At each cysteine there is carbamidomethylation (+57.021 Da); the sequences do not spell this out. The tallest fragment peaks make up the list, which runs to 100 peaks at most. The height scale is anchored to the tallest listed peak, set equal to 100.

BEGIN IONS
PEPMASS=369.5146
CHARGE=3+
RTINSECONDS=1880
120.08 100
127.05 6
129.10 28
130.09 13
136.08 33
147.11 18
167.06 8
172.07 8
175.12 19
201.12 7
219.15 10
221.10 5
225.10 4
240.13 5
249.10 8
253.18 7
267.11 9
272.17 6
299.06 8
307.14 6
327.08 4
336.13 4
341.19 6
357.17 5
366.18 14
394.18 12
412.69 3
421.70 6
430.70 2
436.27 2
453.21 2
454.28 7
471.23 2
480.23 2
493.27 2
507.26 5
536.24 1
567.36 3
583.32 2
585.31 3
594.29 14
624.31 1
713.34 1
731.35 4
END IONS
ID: FVEHSISCK (99%)
Modifications: only the fixed ones
Theoretical neutral mass: 1105.5226 Da
Precursor mass error: -0.6 ppm
Bonds covered: 8 of 8
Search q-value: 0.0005
Measured neutral mass: 1105.522 Da
Order not fixed by the main ion series: none
Identified fragments:
mz,ion
120.08,immonium F
129.10,y1-18
130.09,y1-17
147.11,y1
201.12,int. SI
219.15,a2
225.10,int. HS
249.10,int. EH-18
267.11,int. EH
307.14,y2
357.17,y6-18(2+)
366.18,y6(2+)
394.18,y3
421.70,y7-18(2+)
430.70,y7(2+)
453.21,int. VEHS
471.23,y8-18(2+)
480.23,y8(2+)
507.26,y4
594.29,y5
713.34,y6-18
731.35,y6

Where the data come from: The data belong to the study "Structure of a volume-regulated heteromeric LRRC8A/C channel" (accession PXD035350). Organisms in this study: Homo sapiens and Mus musculus. Protease used: trypsin. Acquisition instrument: Orbitrap Exploris 480.